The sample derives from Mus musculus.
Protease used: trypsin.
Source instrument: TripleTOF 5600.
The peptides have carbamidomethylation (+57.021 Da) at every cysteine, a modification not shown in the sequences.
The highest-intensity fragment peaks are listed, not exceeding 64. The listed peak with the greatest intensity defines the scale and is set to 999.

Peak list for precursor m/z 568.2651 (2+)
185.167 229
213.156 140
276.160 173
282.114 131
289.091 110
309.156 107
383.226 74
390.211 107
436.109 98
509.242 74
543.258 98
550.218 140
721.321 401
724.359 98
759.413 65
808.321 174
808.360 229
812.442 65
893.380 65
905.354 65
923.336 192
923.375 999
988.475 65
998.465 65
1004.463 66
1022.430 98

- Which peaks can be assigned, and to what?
  y(4)+ (509.24), y(6)+ +PD (721.32), y(7)+ +S (808.36), y(8)+ +D (923.38), y(9)+ +V (1022.43), b(2)+ +LV (213.16), y(8)-H2O+ (905.35), a(2)+ (185.17)

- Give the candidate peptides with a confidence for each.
  LVDSPDCTTK (99%)

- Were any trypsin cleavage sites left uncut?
  No missed cleavages.